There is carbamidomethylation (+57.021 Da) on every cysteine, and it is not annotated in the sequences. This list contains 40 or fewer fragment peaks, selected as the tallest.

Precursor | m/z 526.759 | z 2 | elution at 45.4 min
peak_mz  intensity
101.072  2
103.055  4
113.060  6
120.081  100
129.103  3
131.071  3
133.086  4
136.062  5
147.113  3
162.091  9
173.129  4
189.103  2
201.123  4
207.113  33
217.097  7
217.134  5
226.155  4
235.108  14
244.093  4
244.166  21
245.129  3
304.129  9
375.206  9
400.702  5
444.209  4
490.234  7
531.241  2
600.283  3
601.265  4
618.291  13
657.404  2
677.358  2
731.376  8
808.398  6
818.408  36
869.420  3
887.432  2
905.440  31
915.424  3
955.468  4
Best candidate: FSSLQDMPK
Est. probability: 0.99
Intensity explained: 84%
Cleavages seen: 8 of 8
Taxon: Homo sapiens
Annotation:
mz,ion
101.072,Imm-Q
120.081,Imm-F
129.103,y1-H2O
147.113,y1
173.129,int. SL-CO
201.123,int. SL
207.113,a2
217.097,b2-H2O
226.155,y2-H2O
235.108,b2
244.093,int. QD
244.166,y2
304.129,b3-H2O
375.206,y3
400.702,y7-H2O++
444.209,int. SLQD
490.234,y4
600.283,y5-H2O
601.265,y5-NH3
618.291,y5
731.376,y6
818.408,y7
887.432,y8-H2O
905.440,y8

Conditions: Organism of origin: Homo sapiens. Recorded for this sample: strain: SH-SY5Y; material: cells; genotype: tetracycline-inducible TrkA expression, induced; treatment: NGF with and without cycloheximide, unstimulated control (SILAC mix); method: Q Exactive, triple SILAC labelling; extract: phosphopeptides, SCX fractionation and TiO2 enrichment; silac time points: 0 min, 120 min, 120 min with cycloheximide; fraction: SCX S01. Acquired with HCD fragmentation.